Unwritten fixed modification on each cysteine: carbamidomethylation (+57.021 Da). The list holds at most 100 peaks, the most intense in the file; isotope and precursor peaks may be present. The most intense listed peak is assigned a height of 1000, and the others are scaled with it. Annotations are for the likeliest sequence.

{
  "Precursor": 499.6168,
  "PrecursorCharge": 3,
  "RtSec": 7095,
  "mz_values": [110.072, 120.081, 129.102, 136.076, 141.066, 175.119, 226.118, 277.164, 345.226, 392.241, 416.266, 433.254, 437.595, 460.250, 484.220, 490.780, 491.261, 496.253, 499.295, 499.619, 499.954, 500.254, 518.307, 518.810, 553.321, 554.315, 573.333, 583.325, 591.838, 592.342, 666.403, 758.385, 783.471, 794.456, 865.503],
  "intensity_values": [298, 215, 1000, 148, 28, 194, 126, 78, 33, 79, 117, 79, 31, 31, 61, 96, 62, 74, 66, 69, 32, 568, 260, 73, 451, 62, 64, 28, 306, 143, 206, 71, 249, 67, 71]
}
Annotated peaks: 175.119 is y1, 416.266 is y3, 553.321 is y4, 277.164 is y4++, 666.403 is y5, 794.456 is y6, 865.503 is y7, 433.254 is y7++, 518.307 is y9++, 591.838 is y10++, 437.595 is y11+++, 583.325 is y10-NH3++, 499.619 is p+++, 110.072 is H immonium, 120.081 is F immonium, 499.954 is p+++ isotope, 518.810 is y9++ isotope, 592.342 is y10++ isotope
ID: ADKFGLAQLHQLR 99%
Mods: none | Chemical formula: C67H109N21O18 | Error: +1.8 ppm | Intensity explained: 49% | Bonds covered: 9 of 12 | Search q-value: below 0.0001 | Protein: Transcription-repair-coupling factor (mfd, Q88KZ1) | Protein positions: 890-902

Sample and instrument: The sample was obtained from Pseudomonas putida KT2440. Sample conditions: strain: PaW85 (KT2440 isogenic); material: whole cells; genotype: wild type; medium: M9 glucose + casamino acids; time: mid-log phase. Proteins were digested with trypsin. Spectra were acquired on LTQ Orbitrap XL.